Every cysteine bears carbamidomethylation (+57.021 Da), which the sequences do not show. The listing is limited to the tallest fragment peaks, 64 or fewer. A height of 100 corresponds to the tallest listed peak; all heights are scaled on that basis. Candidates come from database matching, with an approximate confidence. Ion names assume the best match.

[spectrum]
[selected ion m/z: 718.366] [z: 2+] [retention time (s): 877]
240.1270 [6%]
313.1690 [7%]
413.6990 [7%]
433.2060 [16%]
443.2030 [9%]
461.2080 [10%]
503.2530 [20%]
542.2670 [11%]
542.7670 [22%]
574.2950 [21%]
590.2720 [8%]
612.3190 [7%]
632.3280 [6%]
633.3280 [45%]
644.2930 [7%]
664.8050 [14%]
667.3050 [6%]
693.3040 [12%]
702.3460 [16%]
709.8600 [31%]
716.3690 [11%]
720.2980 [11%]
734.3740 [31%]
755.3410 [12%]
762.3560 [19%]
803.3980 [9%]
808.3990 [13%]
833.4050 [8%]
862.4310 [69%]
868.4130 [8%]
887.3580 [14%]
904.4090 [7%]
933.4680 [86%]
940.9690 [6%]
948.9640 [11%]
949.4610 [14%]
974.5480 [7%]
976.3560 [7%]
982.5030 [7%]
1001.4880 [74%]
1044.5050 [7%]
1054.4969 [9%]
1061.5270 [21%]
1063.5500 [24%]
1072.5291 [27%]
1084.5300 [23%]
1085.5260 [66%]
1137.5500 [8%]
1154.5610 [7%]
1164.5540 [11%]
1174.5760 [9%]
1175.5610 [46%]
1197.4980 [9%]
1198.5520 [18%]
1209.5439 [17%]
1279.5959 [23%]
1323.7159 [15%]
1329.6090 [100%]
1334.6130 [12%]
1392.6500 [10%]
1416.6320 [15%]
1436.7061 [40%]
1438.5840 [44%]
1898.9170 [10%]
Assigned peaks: y6 633.3280, y7 +T 734.3740, y8 +Q 862.4310, y9 +A 933.4680, y10 +Q 1061.5270, y11 +N 1175.5610, b4 503.2530, b5 +A 574.2950, b6 +Q 702.3460, b7 +T 803.3980, y7-H2O 716.3690, y10-NH3 1044.5050, b10-H2O 1072.5291, FNQA internal 461.2080
Leading candidate: IFNQAQTTVSGNR, probability 99%
Modified residues: none
Chemical formula: C60H98N20O21
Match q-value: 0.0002
Protein match: Phospholipid-transporting ATPase (PDIGIT_LOCUS10454, A0A9W4XX98)
Neutral mass: 1434.717 Da

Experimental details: Organism: Periconia digitata. Recorded for this sample: strain: Y3 (CNCM I-4278); material: mycelium. The digestion used trypsin. Analysis was carried out on timsTOF Pro.